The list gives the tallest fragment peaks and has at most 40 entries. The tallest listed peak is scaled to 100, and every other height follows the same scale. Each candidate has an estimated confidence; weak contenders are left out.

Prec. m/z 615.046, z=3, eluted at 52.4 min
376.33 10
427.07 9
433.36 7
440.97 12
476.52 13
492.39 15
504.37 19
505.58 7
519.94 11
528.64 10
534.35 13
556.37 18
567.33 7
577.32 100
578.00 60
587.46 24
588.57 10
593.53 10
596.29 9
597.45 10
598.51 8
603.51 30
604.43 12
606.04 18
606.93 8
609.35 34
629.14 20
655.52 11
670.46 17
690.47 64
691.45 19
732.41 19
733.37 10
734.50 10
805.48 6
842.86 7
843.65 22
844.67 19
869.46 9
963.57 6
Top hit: (tmt)-K(tmt)PPVASN(deam)GVTGK(tmt) (high, 99%)
Molecular formula: C74[13C]12H146N17[15N]3O23
Explained intensity: 54%
Bond coverage: 9 of 11
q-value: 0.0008
Protein match: Actin filament-associated protein 1 (AFAP1, Q8N556)
Taxon: Homo sapiens
Neutral mass: 1842.116 Da
Annotation: [(376.33, "y1"), (433.36, "y2"), (440.97, "b4++"), (476.52, "b5++"), (519.94, "b6++"), (534.35, "y3"), (577.32, "b7++"), (587.46, "b1"), (588.57, "b1 isotope"), (606.04, "b8++"), (609.35, "parent-H2O+++"), (629.14, "y11++"), (655.52, "b9++"), (690.47, "y5"), (691.45, "y5 isotope"), (734.50, "b11++"), (805.48, "y6"), (963.57, "y8")]

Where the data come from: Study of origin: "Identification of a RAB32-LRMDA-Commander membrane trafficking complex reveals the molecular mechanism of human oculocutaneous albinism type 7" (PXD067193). Material from Homo sapiens was analysed. Sample conditions: material: GFP-trap pulldown from cultured cells; treatment: GFP-trap pull-down; method: TMT 10plex, high-pH fractionated, SPS-MS3, Proteome Discoverer result file. Protease: trypsin. Fragmentation type: CID. Low-resolution MS/MS; allow 0.5 m/z on fragment masses.